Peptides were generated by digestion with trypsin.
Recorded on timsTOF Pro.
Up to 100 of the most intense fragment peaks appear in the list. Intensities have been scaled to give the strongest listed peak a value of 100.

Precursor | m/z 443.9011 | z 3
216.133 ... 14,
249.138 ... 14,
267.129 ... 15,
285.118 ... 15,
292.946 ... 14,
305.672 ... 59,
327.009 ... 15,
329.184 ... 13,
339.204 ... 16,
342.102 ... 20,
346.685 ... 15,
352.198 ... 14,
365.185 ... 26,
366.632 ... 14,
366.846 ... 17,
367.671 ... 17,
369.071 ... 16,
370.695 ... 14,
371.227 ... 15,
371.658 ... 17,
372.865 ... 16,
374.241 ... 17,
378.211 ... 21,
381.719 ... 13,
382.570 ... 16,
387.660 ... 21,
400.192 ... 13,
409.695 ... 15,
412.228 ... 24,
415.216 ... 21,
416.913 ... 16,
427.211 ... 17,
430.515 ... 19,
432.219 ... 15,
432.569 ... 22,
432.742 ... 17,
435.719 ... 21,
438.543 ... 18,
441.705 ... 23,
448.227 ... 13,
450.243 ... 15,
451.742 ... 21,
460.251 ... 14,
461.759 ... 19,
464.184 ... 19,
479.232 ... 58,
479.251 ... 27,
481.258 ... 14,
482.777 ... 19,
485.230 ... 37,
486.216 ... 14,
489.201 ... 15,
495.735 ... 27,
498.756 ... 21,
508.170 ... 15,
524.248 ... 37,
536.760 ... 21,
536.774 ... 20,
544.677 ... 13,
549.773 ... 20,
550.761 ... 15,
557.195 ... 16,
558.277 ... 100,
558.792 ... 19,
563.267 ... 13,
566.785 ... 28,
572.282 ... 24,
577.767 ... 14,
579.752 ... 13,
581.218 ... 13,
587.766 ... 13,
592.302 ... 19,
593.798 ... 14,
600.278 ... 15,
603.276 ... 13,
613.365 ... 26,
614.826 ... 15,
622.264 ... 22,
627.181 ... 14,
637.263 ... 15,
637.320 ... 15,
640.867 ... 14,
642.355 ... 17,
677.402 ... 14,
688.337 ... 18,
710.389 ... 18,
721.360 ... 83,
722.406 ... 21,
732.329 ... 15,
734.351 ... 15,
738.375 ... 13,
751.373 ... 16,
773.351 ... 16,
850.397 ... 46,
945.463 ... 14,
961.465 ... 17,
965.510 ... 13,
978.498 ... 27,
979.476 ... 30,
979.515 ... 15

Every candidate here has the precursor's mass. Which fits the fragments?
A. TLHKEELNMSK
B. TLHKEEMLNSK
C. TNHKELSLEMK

A; TLHKEELNMSK.

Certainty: high, 99%
Ions assigned: [(216.133, "y2-H2O"), (352.198, "b3"), (365.185, "y3"), (479.232, "y4"), (486.216, "int. EELN"), (524.248, "int. HKEE"), (549.773, "y9-NH3 2+"), (558.277, "y9 2+"), (592.302, "y5"), (614.826, "y10 2+"), (721.360, "y6"), (738.375, "b6"), (850.397, "y7"), (961.465, "y8-NH3"), (965.510, "b8"), (978.498, "y8")]